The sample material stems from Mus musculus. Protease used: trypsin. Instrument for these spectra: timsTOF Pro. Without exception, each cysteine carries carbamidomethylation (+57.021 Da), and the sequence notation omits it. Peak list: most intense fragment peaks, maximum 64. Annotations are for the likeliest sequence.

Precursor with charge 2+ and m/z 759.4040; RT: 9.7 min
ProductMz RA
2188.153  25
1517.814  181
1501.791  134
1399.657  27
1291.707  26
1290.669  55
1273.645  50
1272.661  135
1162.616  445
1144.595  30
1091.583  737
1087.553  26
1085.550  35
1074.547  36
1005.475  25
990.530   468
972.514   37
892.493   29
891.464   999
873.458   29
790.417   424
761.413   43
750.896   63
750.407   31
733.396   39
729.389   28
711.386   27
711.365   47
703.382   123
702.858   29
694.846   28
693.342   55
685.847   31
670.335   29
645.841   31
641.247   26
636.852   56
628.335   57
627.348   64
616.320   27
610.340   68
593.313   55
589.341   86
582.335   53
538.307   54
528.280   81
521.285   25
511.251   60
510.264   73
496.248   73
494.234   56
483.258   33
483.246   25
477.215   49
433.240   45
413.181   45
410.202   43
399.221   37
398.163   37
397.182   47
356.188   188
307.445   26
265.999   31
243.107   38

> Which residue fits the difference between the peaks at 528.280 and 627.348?
They sit 99.068 apart, and that matches valine (V) (residue mass 99.068).

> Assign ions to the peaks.
433.240,y4
589.341,y5
703.382,y6
790.417,y7
891.464,y8
990.530,y9
1091.583,y10
1162.616,y11
1290.669,y12
645.841,y12^2
702.858,y13^2
356.188,b3
528.280,b5
627.348,b6
1085.550,b10
873.458,y8-18
972.514,y9-18
1074.547,y10-17
1144.595,y11-18
1272.661,y12-18
1273.645,y12-17
410.202,b4-17
510.264,b5-18
511.251,b5-17
711.365,b7-17
750.407,p-18^2
750.896,p-17^2
243.107,int. NQ

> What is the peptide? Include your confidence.
* LNQATVTSNRPGLF, 0.99

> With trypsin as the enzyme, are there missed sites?
Zero.

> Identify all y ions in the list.
y4, y5, y6, y7, y8, y9, y10, y11, y12 and y13.

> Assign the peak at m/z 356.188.
m/z 356.188 corresponds to b3, i.e. the first 3 residues (LNQ), charge 1+.